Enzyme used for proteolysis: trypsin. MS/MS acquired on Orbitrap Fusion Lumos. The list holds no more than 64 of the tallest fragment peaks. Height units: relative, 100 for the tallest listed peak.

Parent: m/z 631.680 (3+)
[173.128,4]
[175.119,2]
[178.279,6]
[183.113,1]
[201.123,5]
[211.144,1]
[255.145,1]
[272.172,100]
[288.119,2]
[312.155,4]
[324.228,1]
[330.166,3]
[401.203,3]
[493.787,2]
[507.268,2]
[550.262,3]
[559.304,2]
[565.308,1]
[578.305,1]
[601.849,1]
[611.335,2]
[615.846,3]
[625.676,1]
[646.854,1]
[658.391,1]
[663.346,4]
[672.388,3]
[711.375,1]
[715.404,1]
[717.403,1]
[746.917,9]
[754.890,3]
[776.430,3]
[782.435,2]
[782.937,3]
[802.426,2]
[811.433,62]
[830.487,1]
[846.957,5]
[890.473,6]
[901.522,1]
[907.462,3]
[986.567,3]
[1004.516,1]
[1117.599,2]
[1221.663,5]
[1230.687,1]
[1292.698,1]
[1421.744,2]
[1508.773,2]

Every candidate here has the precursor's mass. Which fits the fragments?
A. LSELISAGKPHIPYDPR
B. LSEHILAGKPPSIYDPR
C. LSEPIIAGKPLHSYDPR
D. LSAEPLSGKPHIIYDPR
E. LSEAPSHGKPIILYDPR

Answer: E, LSEAPSHGKPIILYDPR. b and y ions with a match: 10 for A, 14 for B, 10 for C, 17 for D and 22 for E.

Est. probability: 0.99
What each peak is:
mz,ion
175.119,y1
272.172,y2
550.262,y4
663.346,y5
776.430,y6
986.567,y8
493.787,y8 2+
746.917,y13 2+
782.435,y14 2+
846.957,y15 2+
890.473,y16 2+
201.123,b2
330.166,b3
401.203,b4
907.462,b9
1004.516,b10
1117.599,b11
559.304,b11 2+
1230.687,b12
615.846,b12 2+
672.388,b13 2+
811.433,b15 2+
255.145,y2-NH3
183.113,b2-H2O
312.155,b3-H2O
802.426,b15-H2O 2+
173.128,a2
625.676,prec-H2O 3+
211.144,internal-PI
288.119,internal-SEA
324.228,internal-PII
507.268,internal-PSHGK
715.404,internal-PIILYD
782.937,y14 2+ isotope